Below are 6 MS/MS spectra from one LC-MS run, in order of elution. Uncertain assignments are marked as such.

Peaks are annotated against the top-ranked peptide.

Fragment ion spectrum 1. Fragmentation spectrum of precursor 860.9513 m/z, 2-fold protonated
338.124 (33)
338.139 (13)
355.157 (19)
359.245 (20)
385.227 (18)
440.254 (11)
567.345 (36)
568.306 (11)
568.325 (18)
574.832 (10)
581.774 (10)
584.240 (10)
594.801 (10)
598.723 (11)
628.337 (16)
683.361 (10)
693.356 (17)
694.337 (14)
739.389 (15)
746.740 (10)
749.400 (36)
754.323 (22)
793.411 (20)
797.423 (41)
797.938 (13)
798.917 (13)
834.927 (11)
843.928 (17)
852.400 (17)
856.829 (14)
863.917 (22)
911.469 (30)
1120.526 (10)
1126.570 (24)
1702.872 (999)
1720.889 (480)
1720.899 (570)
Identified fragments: y3 +LAR (359.245) | y5 +AH (567.345) | y8 +QTD (911.469) | b3 +QPE (355.157) | y13-H2O^2 (739.389) | b3-NH3 (338.139) | b6-H2O (693.356) | b6-NH3 (694.337) | b7-NH3 (793.411) | parent (1720.899)
Possible sequences:
1. QPELKDVQTDAHLAR (confidence 0.90)
Formula: C73H121N23O25
Measured neutral mass: 1719.888 Da

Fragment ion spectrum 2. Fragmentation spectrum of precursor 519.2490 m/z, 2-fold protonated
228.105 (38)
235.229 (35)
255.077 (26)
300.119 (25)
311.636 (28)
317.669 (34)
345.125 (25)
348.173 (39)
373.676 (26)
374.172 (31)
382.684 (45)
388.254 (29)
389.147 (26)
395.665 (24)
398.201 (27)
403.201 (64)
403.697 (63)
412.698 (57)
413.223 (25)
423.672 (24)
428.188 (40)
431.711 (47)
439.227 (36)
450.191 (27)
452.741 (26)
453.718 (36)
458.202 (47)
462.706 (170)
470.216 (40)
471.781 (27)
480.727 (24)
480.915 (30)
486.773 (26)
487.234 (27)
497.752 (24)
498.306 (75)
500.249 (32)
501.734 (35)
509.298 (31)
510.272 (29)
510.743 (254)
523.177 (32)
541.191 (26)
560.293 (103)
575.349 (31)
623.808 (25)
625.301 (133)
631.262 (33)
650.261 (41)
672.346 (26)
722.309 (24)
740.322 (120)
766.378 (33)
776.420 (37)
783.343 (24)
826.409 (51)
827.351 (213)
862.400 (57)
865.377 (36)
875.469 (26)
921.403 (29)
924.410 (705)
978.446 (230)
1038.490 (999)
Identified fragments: y3 +YEK (439.227) | y4 +W (625.301) | y5 +D (740.322) | y6 +S (827.351) | y7 +P (924.410) | y7^2 (462.706) | y5-H2O (722.309) | parent-NH3^2 (510.743) | internal PSD (300.119) | internal SDW (389.147)
Possible sequences:
1. LPSDWYEK (confidence 0.99)
Formula: C49H68N10O15
Measured neutral mass: 1036.483 Da

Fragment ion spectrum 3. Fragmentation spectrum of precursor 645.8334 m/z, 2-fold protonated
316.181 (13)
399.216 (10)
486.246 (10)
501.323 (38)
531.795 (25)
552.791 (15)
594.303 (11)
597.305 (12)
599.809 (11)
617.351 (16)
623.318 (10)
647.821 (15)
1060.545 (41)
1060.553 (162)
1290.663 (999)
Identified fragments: y4 (501.323) | y9 (1060.553) | parent (1290.663)
Possible sequences:
1. VMPAFEDAVRR (confidence 0.60)
2. something unlisted (confidence 0.40)
Measured neutral mass: 1289.652 Da

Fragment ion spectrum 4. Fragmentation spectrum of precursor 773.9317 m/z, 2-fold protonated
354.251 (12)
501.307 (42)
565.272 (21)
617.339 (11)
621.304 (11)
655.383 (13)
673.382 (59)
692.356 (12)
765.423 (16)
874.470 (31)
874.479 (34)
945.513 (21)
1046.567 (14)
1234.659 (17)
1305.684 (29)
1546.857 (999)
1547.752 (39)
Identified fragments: y4 (565.272) | y7 +PVI (874.479) | y8 +A (945.513) | y9 +T (1046.567) | y11 +ST (1234.659) | y12 +A (1305.684) | b5 (501.307) | b7 +TA (673.382) | b7-H2O (655.383) | parent-NH3^2 (765.423) | parent (1546.857)
Possible sequences:
1. KIASTTAPVIFENR (confidence 0.90)
Formula: C69H115N19O21
Measured neutral mass: 1545.849 Da

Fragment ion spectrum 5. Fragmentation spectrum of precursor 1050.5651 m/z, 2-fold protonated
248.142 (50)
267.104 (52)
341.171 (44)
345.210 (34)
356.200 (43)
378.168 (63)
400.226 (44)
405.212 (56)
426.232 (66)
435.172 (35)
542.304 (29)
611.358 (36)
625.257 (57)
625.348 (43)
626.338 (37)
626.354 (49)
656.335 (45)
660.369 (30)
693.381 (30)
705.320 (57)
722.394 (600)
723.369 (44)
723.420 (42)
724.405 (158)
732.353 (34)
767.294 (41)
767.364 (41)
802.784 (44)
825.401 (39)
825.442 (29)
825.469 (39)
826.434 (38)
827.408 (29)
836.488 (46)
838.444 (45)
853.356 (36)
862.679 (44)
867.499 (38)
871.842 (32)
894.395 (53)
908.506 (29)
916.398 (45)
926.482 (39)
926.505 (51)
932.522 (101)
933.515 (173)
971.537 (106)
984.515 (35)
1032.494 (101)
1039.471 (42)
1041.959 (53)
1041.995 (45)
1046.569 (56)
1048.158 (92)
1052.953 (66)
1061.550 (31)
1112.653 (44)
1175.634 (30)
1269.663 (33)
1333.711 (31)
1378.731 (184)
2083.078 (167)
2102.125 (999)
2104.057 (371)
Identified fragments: y4 (400.226) | y7 +PAG (625.348) | y8 +P (722.394) | y10 +PL (932.522) | y11 +N (1046.569) | y21^2 (971.537) | b5 (426.232) | b7 +SI (626.354) | b9 +QA (825.442) | b10 +T (926.505) | b15 (1378.731)
Possible sequences:
1. ASGPISIQATGANPLPPAGGAPR (confidence 0.90)
Formula: C91H150N28O29
Measured neutral mass: 2099.116 Da

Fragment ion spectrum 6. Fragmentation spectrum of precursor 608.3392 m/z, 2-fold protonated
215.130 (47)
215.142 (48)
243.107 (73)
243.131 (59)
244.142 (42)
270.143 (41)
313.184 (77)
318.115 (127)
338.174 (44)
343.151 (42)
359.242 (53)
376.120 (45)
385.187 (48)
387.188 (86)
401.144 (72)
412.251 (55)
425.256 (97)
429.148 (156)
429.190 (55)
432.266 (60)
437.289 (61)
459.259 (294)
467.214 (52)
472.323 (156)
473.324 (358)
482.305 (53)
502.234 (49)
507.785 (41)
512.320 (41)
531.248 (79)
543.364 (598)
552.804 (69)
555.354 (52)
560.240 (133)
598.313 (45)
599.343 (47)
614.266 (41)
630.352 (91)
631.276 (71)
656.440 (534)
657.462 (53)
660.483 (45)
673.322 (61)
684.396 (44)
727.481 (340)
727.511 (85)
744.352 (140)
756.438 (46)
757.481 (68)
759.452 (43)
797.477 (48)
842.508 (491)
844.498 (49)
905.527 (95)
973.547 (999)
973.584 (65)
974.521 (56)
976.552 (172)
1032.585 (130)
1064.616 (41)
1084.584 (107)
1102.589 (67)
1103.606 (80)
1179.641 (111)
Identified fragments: y3 +IAR (359.242) | y4 +L (472.323) | y5 +A (543.364) | y6 +L (656.440) | y7 +A (727.481) | y8 +D (842.508) | y9 +M (973.547) | y10 +E (1102.589) | b2 +IE (243.131) | b5 +MDA (560.240) | b6 +L (673.322) | b7 +A (744.352) | y10-H2O (1084.584) | a2 (215.142) | parent-H2O^2 (599.343)
Possible sequences:
1. IEMDALALIAR (confidence 0.99)
Formula: C53H94N14O16S
Measured neutral mass: 1214.664 Da

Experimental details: The sample comes from Caulobacter vibrioides NA1000. The sample: strain: NA1000; medium: PYE. Digestion protease: trypsin. MS used: timsTOF Pro.